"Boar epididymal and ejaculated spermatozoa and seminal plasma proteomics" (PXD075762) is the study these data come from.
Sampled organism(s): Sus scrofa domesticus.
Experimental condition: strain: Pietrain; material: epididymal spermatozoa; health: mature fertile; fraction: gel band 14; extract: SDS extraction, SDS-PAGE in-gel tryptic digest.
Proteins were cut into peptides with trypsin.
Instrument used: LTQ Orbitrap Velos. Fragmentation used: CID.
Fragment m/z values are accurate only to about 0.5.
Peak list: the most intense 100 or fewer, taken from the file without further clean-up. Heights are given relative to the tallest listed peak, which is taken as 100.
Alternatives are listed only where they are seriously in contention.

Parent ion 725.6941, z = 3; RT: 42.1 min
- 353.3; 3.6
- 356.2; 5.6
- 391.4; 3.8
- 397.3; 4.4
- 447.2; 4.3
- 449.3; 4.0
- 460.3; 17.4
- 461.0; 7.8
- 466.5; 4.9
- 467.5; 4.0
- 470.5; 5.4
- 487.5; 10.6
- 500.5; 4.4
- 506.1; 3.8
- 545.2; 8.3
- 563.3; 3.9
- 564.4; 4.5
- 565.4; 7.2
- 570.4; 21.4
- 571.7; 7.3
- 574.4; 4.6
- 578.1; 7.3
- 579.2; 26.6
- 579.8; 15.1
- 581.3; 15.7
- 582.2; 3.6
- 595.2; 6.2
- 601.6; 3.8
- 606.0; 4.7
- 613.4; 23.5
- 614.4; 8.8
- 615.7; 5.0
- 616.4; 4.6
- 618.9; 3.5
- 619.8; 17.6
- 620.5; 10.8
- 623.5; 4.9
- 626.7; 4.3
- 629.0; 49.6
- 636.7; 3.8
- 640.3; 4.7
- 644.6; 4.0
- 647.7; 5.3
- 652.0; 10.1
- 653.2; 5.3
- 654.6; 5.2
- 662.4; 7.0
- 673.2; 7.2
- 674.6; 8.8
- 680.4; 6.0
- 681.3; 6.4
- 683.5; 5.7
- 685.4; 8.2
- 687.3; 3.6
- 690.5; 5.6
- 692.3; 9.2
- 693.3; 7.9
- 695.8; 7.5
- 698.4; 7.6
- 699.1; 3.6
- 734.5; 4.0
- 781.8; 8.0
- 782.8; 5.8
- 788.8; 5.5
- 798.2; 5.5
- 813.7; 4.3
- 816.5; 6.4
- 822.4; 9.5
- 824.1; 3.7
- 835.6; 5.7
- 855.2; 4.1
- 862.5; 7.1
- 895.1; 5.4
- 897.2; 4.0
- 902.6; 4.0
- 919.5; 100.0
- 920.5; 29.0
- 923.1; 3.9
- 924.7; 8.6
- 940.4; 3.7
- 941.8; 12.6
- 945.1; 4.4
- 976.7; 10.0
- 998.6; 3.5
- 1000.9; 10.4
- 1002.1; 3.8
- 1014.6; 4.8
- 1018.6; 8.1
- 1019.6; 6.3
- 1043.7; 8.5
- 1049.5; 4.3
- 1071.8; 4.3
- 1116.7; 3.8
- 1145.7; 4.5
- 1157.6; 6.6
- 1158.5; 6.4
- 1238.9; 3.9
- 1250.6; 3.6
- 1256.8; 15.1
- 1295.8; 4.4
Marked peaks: 581.3 (y4) | 822.4 (y6 +LQ) | 919.5 (y7 +P) | 460.3 (y7^2) | 1018.6 (y8 +V) | 781.8 (y13^2) | 613.4 (b6) | 1157.6 (b11) | 579.2 (b11^2) | 1256.8 (b12 +V) | 629.0 (b12^2) | 570.4 (b11-H2O^2) | 619.8 (b12-H2O^2) | 692.3 (y5-NH3 or b7-H2O) | 1000.9 (b18^2 or y18-H2O^2) | 582.2 (y4 M+1) | 614.4 (b6 M+1) | 920.5 (y7 M+1) | 1019.6 (y8 M+1)
Plausible peptides:
1) RGQLSAPAC[+57.0215]SEVPLQDYQR 0.99
Modifications: carbamidomethylation on C9
Molecular formula: C91H147N29O31S
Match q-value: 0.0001
Source protein: Enoyl-[acyl-carrier-protein] reductase, mitochondrial (MECR, A0A8D1Q9W1)
Protein's organism: Sus scrofa
Measured neutral mass: 2174.060 Da